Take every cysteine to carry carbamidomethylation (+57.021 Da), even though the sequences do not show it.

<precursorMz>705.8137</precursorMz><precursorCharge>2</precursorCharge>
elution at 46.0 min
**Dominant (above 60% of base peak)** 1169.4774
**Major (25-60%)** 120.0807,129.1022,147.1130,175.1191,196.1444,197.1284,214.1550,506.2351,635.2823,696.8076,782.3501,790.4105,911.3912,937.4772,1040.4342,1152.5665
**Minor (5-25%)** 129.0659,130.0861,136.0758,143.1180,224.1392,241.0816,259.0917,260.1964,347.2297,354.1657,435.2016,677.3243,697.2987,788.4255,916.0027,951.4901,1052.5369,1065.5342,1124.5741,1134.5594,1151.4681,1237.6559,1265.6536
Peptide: QIEEEFEAMER, near certain
Theoretical neutral mass: 1409.6133 Da
Intensity explained: 52%
Bond coverage: 8 of 10
Precursor neutral mass: 1409.613 Da
Fragment ions: y1 175.12; y3 435.20; y4 506.24; y5 635.28; y6 782.35; y7 911.39; y8 1040.43; y9 1169.48; y9-H2O 1151.47; b2-H2O 224.14; b3-NH3 354.17; a2 214.16; precursor-H2O 2+ 696.81; precursor-NH3 2+ 697.30; int. EE-H2O 241.08; int. EE 259.09; imm. F 120.08

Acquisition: Sample conditions: organism: Metallosphaera javensis and Candidatus Micrarchaeota ARM-1; material: whole cells; treatment: co-culture with symbiont ARM-1. Digestion: trypsin. Fragmentation was carried out by HCD, with Orbitrap Exploris 480 as the instrument.